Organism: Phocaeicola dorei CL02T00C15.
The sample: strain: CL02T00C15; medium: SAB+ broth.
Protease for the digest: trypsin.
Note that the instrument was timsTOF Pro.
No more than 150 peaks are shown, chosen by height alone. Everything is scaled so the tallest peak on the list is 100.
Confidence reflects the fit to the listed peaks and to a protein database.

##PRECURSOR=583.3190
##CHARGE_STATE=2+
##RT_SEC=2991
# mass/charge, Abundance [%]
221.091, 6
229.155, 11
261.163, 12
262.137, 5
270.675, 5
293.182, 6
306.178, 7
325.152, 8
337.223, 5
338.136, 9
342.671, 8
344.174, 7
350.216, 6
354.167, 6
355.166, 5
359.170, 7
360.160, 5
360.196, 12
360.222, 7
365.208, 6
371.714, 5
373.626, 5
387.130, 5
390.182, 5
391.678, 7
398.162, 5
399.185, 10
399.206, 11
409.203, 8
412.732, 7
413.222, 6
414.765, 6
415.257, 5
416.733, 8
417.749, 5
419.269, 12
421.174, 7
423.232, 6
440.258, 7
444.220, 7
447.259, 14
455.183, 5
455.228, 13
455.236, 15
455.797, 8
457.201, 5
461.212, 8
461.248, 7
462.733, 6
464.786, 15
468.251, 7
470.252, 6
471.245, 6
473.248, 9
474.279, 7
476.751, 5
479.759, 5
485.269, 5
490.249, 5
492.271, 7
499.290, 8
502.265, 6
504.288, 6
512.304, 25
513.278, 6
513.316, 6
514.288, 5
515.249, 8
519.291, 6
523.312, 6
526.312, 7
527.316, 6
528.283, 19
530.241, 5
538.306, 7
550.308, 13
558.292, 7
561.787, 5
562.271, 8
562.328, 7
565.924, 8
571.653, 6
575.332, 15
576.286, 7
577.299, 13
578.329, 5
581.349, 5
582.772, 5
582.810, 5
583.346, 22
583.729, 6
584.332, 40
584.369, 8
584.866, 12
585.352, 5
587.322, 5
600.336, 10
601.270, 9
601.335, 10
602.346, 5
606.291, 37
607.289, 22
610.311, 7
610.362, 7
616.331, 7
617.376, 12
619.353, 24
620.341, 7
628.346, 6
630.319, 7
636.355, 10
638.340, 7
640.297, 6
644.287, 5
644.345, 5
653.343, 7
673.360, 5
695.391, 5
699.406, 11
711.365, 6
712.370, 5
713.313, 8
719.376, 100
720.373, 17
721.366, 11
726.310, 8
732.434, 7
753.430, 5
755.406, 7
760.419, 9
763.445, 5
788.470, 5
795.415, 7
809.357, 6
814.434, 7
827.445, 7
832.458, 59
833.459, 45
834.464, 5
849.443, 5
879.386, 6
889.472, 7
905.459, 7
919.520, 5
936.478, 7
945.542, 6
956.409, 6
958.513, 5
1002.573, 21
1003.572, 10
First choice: YGILLDMVGGK
Certainty: confident, 99%
Alternative assignments: none found
Mods: none | Theoretical neutral mass: 1164.6213 Da | Error: +1.9 ppm | Share of listed intensity explained: 27% | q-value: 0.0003
Annotated peaks:
221.091  b2+
306.178  a3+
360.160  internal LDM
360.196  y7++
360.222  y4+
416.733  y8++
447.259  b4+
606.291  y6+
607.289  y6+ isotope
719.376  y7+
720.373  y7+ isotope
832.458  y8+
833.459  y8+ isotope
834.464  y8+ 2nd isotope
945.542  y9+
1002.573  y10+
1003.572  y10+ isotope